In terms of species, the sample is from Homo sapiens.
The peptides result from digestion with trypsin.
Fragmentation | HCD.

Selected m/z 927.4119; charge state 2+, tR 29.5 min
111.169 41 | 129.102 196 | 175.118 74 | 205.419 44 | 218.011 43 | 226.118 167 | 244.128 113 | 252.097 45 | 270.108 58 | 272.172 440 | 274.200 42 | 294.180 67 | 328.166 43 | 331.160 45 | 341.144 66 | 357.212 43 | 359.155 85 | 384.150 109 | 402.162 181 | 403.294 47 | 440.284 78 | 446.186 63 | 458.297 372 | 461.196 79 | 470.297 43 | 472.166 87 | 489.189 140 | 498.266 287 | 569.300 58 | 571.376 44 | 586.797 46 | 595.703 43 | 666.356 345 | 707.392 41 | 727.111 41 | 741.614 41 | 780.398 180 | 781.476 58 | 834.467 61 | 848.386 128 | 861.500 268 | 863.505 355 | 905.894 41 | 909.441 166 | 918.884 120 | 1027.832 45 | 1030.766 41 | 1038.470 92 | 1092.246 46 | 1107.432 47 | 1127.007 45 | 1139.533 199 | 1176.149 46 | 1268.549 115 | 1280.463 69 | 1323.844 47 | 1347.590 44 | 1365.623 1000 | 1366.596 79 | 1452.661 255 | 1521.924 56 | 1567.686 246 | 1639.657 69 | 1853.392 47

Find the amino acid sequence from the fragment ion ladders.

Precursor m/z 927.4119 at 2+ works out to 1852.809 Da neutral mass.

y-ion ladder, read starting at the C-terminus, from H2O plus a proton (19.018):
y1 175.118: +156.100 = R
y2 272.172: +97.054 = P
y4 498.266: +226.094 = a gap that may be E + P (this step gives no order)
y5 569.300: +71.034 = A
y6 666.356: +97.056 = P
y7 780.398: +114.042 = N
y8 909.441: +129.043 = E
y9 1038.470: +129.029 = E
y10 1139.533: +101.063 = T
y12 1365.623: +226.090 = a gap that may be E + P (this step gives no order)
y13 1452.661: +87.038 = S
y14 1567.686: +115.025 = D
What remains between the final y ion and the whole peptide (MH+)? 286.13 = a gap (residues unknown)

b series | from N-terminus | start H+ (1.007):
b ion 402.162: +401.155 = a gap (residues unknown)
b ion 489.189: +87.027 = S

These singly charged ions give only part of the sequence: <gap 286.13>DS<gap 226.090>TEENPA<gap 226.094>PR.

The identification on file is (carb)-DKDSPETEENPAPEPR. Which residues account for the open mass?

The gap of 286.13 is (carb)-DK, calculated 286.128.
The gap of 226.090 is PE, calculated 226.095.
The gap of 226.094 is PE, calculated 226.095.
The peptide's calculated mass is 1852.808 Da.

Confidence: confident
Peak labels: 175.118 is y1, 244.128 is internal KD, 270.108 is b2-17, 272.172 is y2, 331.160 is internal KDS, 341.144 is internal ENP, 384.150 is b3-18, 402.162 is b3, 461.196 is a4, 472.166 is b4-17, 489.189 is b4, 498.266 is y4, 569.300 is y5, 666.356 is y6, 780.398 is y7, 848.386 is y15^2, 909.441 is y8, 1038.470 is y9, 1139.533 is y10, 1365.623 is y12, 1452.661 is y13, 1567.686 is y14